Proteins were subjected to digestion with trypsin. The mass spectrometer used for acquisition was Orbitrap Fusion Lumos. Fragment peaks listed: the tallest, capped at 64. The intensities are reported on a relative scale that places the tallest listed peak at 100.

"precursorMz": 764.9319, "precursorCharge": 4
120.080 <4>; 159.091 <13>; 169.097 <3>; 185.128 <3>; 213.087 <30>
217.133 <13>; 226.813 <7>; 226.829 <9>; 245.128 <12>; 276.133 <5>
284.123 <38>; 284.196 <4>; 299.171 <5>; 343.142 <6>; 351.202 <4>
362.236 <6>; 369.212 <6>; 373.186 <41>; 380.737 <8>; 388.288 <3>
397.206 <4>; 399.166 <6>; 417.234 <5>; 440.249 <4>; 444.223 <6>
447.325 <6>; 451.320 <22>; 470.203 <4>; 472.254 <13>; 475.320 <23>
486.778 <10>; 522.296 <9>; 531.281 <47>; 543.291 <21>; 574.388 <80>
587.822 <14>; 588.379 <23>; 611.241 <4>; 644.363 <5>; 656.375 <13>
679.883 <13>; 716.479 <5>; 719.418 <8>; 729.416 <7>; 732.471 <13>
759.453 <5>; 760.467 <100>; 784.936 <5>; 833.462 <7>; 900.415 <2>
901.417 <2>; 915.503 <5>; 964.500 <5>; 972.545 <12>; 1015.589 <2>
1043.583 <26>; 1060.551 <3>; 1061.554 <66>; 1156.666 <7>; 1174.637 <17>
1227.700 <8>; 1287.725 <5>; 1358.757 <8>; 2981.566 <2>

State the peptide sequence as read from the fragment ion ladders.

The precursor at m/z 764.9319, charge 4+, has a neutral mass of 3055.698 Da.

Beginning at water plus a proton (19.018), read the y ions from the C-terminus:
y1 451.320: +432.302 = K(+304.21)
y2 588.379: +137.059 = H
y3 719.418: +131.039 = M
y4 833.462: +114.044 = N
y5 964.500: +131.038 = M
y6 1061.554: +97.054 = P
y7 1174.637: +113.083 = L/I
y8 1287.725: +113.088 = L/I
y9 1358.757: +71.032 = A
From: last y ion; to: whole peptide (MH+); difference: 1697.95 = an unassigned stretch

Starting from a proton (1.007), the b series reads from the N-terminus:
b1 362.236: +361.229 = G with the terminal +304.21
b2 475.320: +113.084 = L/I
b3 574.388: +99.068 = V
b4 760.467: +186.079 = W
b6 972.545: +212.078 = maybe D + P; order not shown
b7 1043.583: +71.038 = A
b8 1156.666: +113.083 = L/I
b9 1227.700: +71.034 = A

Joining the ladders at b 1227.700 and y 1358.757: 471.26 = an unassigned stretch

Partial sequence: (+304.21)-GLVW<212.078>ALA<471.26>ALLPMNMHK(+304.21). L = Leu or Ile.

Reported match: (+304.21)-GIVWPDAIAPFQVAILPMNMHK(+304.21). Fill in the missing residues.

- PD: calculated 212.080, observed 212.078
- PFQV: calculated 471.248, observed 471.26
Its calculated mass is 3055.700 Da, and the precursor gives 3055.698.

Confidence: firm, 99%
Matched peaks:
  451.320 y1 +K(+304.21)
  588.379 y2 +H
  719.418 y3 +M
  833.462 y4 +N
  417.234 y4++
  964.500 y5 +M
  1061.554 y6 +P
  531.281 y6++
  1174.637 y7 +L
  587.822 y7++
  1287.725 y8 +I
  644.363 y8++
  1358.757 y9 +A
  679.883 y9++
  729.416 y10++ +V
  915.503 y13++ +PFQ
  362.236 b1 +(+304.21)-G
  475.320 b2 +I
  574.388 b3 +V
  760.467 b4 +W
  972.545 b6 +PD
  1043.583 b7 +A
  1156.666 b8 +I
  1227.700 b9 +A
  784.936 y11-NH3++
  447.325 a2
  732.471 a4
  1015.589 a7
  169.097 internal-AP
  185.128 internal-AI
  213.087 internal-PD
  217.133 internal-PF-CO
  245.128 internal-PF
  276.133 internal-FQ
  284.123 internal-PDA
  284.196 internal-VAI
  299.171 internal-QVA
  343.142 internal-PMN
  373.186 internal-PFQ
  397.206 internal-PDAI
  399.166 internal-WPD
  444.223 internal-APFQ
  470.203 internal-WPDA
  472.254 internal-PFQV
  543.291 internal-PFQVA
  611.241 internal-PMNMH
  656.375 internal-PFQVAI
  120.080 F immonium
  159.091 W immonium